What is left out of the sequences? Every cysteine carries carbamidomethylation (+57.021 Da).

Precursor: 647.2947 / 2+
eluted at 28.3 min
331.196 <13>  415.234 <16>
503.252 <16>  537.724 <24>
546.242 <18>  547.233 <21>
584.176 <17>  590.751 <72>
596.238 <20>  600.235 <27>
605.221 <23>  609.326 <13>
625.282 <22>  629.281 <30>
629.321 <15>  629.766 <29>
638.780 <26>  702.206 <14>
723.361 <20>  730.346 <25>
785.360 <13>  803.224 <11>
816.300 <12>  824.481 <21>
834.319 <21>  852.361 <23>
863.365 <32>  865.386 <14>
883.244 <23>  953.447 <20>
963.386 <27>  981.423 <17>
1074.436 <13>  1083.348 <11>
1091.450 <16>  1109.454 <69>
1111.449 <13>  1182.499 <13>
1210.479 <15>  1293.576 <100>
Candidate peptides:
* LAEQY[+79.9663]ESFVK	90%
Mods: phosphorylation on Y5 | Molecular formula: C56H85N12O21P | Monoisotopic mass: 1292.5690 Da | Precursor mass error: +4.5 ppm | Cleavages seen: 4 of 9 | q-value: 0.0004 | Order taken from the database: E3-Q4, E6-K10
Interpreted peaks: 1293.576 (p) | 590.751 (y9(2+)) | 1109.454 (y8) | 963.386 (y7-17) | 638.780 (p-17(2+)) | 852.361 (y6) | 1091.450 (y8-18) | 609.326 (y5)

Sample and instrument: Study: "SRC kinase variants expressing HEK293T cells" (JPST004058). The origin of the sample is Homo sapiens. Sample details: strain: HEK293T; material: cell lysate; extract: TiO2 phosphopeptide enrichment. Protease for the digest: trypsin.